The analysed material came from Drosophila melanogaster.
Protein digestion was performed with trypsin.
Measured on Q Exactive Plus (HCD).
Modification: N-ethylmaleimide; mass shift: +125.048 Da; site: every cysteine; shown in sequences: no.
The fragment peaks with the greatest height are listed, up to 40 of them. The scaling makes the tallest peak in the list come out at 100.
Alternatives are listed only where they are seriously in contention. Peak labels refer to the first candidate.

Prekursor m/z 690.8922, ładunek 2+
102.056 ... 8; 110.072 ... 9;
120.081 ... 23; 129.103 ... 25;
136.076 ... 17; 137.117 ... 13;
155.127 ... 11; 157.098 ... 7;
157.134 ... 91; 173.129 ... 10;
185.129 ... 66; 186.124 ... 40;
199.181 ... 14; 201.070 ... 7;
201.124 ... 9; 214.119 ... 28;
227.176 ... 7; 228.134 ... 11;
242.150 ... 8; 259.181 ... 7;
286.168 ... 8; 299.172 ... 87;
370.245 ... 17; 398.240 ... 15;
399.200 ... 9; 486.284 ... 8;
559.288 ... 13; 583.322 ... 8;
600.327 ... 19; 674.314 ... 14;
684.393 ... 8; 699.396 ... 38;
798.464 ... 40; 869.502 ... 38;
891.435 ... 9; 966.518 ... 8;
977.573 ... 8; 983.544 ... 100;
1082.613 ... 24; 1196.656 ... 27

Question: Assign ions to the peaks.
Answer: 137.117: y1-H2O, 155.127: y1, 157.134: a2, 173.129: internal SL-CO, 185.129: b2, 186.124: internal NV-CO, 201.124: internal SL, 214.119: internal NV, 228.134: internal IN, 286.168: y2, 299.172: b3, 370.245: a4, 398.240: b4, 399.200: internal NVNA, 486.284: y4, 583.322: b6, 600.327: y5, 699.396: y6, 798.464: y7, 869.502: y8, 966.518: y9-NH3, 983.544: y9, 1082.613: y10, 1196.656: y11

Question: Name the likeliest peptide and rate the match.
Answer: AINVNAVVNSLMK[Label:13C(6)15N(2)] - 0.99

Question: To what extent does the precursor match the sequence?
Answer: Since the calculated m/z is 690.8916, the error works out to +0.9 ppm.